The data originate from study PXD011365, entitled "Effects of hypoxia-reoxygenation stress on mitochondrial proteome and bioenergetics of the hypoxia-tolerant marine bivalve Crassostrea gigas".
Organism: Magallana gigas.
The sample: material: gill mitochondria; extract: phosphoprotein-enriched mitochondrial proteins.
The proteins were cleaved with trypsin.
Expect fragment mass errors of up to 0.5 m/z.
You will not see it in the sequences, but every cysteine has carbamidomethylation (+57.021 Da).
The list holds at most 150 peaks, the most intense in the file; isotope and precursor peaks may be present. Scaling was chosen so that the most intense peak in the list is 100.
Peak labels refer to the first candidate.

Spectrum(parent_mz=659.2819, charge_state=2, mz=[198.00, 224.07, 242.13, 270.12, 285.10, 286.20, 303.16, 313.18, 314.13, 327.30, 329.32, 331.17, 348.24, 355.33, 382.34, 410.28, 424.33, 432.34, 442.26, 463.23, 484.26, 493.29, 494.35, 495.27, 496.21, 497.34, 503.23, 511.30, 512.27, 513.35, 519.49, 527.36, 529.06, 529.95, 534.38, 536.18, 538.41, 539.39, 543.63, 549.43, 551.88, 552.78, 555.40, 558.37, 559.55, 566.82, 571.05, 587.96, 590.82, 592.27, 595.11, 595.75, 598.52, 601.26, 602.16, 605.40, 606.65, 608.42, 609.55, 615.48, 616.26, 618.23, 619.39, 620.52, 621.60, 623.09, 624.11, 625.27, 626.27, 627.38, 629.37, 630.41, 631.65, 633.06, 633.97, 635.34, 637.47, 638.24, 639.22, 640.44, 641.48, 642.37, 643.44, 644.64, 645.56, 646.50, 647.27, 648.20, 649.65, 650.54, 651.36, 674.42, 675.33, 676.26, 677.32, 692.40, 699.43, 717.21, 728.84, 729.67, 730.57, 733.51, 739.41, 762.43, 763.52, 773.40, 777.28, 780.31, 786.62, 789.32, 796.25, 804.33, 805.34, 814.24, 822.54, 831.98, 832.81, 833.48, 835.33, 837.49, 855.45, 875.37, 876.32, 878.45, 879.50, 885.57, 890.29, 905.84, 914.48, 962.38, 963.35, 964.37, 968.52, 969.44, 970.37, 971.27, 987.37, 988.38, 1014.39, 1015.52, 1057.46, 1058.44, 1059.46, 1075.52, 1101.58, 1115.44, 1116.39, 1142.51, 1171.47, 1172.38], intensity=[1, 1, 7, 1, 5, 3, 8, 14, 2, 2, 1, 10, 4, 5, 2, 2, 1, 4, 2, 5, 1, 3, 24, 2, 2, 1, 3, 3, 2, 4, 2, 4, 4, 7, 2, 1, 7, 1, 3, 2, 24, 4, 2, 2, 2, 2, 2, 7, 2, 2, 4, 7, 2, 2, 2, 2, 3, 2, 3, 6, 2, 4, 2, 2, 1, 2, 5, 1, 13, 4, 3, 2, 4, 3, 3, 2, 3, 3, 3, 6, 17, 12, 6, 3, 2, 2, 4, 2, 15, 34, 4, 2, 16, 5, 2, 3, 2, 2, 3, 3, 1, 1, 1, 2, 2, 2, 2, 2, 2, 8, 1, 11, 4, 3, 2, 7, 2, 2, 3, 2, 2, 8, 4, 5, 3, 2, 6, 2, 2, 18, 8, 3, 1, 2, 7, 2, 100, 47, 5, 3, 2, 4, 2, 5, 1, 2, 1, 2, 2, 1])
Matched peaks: y3 +SNK at 348.24; y4 +D at 463.23; y5 +Y at 626.27; y6 +Y at 789.32; y7 +T at 890.29; y8 +P at 987.37; y8²⁺ at 494.35; y9 +A at 1058.44; b4 at 331.17; b7 +PTY at 692.40; b8 +Y at 855.45; b11 +DSN at 1171.47; y8-H2O at 969.44; b3-H2O at 242.13; b4-H2O at 313.18; b6-H2O at 511.30; b7-NH3 at 675.33; a4 at 303.16; precursor-H2O²⁺ at 650.54; y5+i at 627.38; b7-NH3+i at 676.26; y8+i at 988.38; y9+i at 1059.46; b11+i at 1172.38
Peptide call: SN[Deamidated]GAPTYYDSNK
Confidence: secure, 98%
Molecular formula: C56H80N14O23
Calculated mass: 1316.5521 Da
Precursor mass error: -2.1 ppm
Cleavages seen: 8 of 11
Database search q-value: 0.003
Order not shown by the fragments: S1-G3, S10-N11